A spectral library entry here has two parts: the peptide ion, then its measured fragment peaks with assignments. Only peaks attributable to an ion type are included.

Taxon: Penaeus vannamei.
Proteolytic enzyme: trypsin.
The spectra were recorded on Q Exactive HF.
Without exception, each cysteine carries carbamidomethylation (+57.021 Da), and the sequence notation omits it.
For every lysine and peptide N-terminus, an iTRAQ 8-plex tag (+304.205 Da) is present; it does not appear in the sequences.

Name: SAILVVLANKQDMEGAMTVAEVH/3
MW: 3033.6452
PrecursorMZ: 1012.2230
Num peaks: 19
110.072 436 imm(H)
156.077 999 y1
255.145 269 y2
366.177 50 y3-H2O
384.186 70 y3
392.241 138 b1
455.224 113 y4
463.280 138 b2
548.366 68 a3
576.363 213 b3
689.447 233 b4
788.517 226 b5
809.526 76 b10^2+
887.585 200 b6
931.070 71 b12^2+
1000.676 55 b7
1125.142 64 b16^2+
1190.658 52 b17^2+
1232.172 49 b18-H2O^2+
Probability: 99%

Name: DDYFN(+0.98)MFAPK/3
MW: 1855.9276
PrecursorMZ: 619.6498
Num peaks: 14
104.053 291 imm(M)
136.076 269 imm(Y)
263.102 111 internal FN(+0.98)
274.687 575 y2^2+
305.209 320 tag ion
392.240 102 a1
420.238 163 b1
451.314 944 y1
535.263 323 b2
548.369 999 y2
698.326 313 b3
845.399 101 b4
960.423 942 b5
1091.461 347 b6
Probability: 99%

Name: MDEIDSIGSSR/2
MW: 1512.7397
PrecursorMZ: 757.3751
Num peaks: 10
175.119 685 y1
305.209 366 tag ion
436.250 361 b1
551.277 481 b2
606.320 999 y6
680.319 201 b3
721.338 194 y7
908.427 215 b5
963.472 378 y9
1078.500 330 y10
Probability: 99%